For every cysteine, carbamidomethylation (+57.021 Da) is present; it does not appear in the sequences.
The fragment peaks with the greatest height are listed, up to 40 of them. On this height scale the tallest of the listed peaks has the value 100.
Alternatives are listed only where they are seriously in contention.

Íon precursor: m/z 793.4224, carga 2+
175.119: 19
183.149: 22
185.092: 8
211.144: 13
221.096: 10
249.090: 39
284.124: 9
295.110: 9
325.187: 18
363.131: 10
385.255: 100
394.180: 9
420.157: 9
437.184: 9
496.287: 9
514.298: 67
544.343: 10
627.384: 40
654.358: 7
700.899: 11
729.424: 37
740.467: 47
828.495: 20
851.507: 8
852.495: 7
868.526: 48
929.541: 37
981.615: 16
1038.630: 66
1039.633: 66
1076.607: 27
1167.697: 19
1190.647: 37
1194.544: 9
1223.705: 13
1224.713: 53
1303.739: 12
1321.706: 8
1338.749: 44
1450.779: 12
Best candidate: M[Oxidation]TNGQGLQLIEPLR 99%
Calculated monoisotopic mass: 1584.8294 Da
Intensity explained: 59%
Assigned peaks: 175.12 = y1, 183.15 = internal-PL-CO, 185.09 = b2-CH4SO, 211.14 = internal-PL, 221.10 = a2, 249.09 = b2, 363.13 = b3, 385.26 = y3, 420.16 = b4, 496.29 = y4-H2O, 514.30 = y4, 627.38 = y5, 740.47 = y6, 868.53 = y7, 981.62 = y8, 1038.63 = y9, 1039.63 = y9 isotope, 1223.71 = y11

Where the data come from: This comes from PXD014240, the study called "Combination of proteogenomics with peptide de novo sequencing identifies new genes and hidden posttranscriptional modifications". Origin (species): Sordaria macrospora. Experimental condition: strain: R19027 (wild type); genotype: wild type; genome: PRJNA391581; material: mycelium; time: 7 days; medium: BMM liquid medium; method: trypsin digestion, pH 8. Digestion: trypsin.